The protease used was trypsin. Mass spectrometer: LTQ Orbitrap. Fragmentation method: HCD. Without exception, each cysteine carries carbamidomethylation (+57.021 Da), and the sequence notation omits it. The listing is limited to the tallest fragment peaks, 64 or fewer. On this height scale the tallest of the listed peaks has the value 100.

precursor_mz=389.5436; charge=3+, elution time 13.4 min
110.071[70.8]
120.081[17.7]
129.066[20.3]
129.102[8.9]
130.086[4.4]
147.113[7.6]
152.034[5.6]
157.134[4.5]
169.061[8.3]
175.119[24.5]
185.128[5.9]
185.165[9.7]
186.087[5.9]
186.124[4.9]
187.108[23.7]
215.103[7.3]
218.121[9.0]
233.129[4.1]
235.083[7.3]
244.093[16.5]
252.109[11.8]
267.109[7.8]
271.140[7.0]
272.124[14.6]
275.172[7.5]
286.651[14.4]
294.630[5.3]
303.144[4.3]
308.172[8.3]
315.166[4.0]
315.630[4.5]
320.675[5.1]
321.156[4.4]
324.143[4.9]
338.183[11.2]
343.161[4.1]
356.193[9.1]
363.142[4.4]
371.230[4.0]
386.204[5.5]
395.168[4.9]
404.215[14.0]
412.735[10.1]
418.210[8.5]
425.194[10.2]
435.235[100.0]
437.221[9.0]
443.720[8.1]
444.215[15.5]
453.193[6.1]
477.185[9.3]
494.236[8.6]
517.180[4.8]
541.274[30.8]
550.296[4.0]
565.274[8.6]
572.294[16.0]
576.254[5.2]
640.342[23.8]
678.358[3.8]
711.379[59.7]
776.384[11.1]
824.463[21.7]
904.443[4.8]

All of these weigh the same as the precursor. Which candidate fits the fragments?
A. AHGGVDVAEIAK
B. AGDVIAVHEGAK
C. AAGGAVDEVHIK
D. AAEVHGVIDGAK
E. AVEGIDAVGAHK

AGDVIAVHEGAK, labeled B.

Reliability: secure
Peaks accounted for: 110.071 = imm H, 129.066 = b2, 129.102 = y1-H2O, 130.086 = y1-NH3, 147.113 = y1, 244.093 = b3, 271.140 = y5^2+, 272.124 = internal GDV, 275.172 = y3, 308.172 = internal AVH, 315.166 = a4, 320.675 = y6^2+, 343.161 = b4, 356.193 = y7^2+, 386.204 = y4-H2O, 395.168 = internal HEGA, 404.215 = y4, 412.735 = y8^2+, 541.274 = y5, 640.342 = y6, 711.379 = y7, 824.463 = y8